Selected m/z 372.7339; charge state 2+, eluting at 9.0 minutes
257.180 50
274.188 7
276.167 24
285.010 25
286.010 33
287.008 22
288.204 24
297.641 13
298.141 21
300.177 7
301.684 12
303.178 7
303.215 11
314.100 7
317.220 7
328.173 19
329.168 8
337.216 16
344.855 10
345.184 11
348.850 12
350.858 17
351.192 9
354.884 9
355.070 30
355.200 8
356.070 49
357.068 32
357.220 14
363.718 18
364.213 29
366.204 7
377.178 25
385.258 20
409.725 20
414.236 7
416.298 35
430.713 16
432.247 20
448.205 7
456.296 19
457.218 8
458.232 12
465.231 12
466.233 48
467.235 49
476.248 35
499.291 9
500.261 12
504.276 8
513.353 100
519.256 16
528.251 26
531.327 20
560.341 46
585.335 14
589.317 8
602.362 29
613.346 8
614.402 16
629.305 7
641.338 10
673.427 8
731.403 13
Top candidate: ALKDAVK (good)
Mods: none
Error: -1.2 ppm
Intensity explained: 9%
Cleavages seen: 5 of 6
Neutral mass: 743.453 Da
Residues the ladder does not order: V6-K7
Labelled peaks:
317.220,y3
337.216,y6 2+
414.236,y4-H2O
432.247,y4
499.291,b5
560.341,y5
673.427,y6
Likely co-fragmented peptide: GKDSEADKLR (3+, m/z 373.53): y2 288.204, y3 416.298, y4 531.327, y5 602.362, y6 731.403

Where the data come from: The peptides result from digestion with trypsin. These are HCD spectra acquired on Orbitrap Exploris 480.